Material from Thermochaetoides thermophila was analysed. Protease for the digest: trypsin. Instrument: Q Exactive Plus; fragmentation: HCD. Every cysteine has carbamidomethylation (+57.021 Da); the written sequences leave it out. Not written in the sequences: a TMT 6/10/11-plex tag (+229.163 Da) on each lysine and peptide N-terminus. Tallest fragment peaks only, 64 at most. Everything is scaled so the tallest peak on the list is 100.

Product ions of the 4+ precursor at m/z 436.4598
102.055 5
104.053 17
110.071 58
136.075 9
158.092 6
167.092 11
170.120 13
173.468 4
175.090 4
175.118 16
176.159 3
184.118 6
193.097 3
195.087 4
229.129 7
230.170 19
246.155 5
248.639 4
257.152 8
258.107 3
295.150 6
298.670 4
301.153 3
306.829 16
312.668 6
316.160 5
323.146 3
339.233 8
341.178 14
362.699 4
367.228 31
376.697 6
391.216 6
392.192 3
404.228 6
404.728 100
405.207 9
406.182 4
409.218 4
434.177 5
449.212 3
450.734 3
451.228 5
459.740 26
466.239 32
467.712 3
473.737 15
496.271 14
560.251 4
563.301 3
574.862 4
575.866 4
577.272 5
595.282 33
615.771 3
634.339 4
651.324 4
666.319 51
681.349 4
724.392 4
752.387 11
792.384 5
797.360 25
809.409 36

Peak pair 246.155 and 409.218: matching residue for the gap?
They sit 163.063 apart, and that matches tyrosine (Y) (residue mass 163.063).

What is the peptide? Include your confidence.
HEQGAGHMAEGYAR (99%)

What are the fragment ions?
110.071: imm H, 666.319: y6, 809.409: b6, 595.282: y5, 466.239: y4, 367.228: b1, 797.360: y7, 230.170: whole tag, 104.053: imm M, 175.118: y1, 473.737: b7++, 496.271: b2, 341.178: b4++, 752.387: b5, 167.092: int. GH-CO, 405.207: b6++, 136.075: imm Y, 339.233: a1, 229.129: y2-NH3, 376.697: b5++, 184.118: b1++, 312.668: b3++, 158.092: y1-NH3, 246.155: y2, 577.272: y5-H2O, 792.384: b6-NH3, 316.160: b7+++, 102.055: imm E, 409.218: y3, 681.349: b4, 560.251: y11++, 248.639: b2++, 195.087: int. GH, 724.392: a5, 392.192: y3-NH3, 467.712: y8++, 258.107: int. EQ, 449.212: y4-NH3, 615.771: y12-NH3++, 323.146: int. GAGH

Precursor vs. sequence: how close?
Expected m/z 436.4612; deviation -3.2 ppm.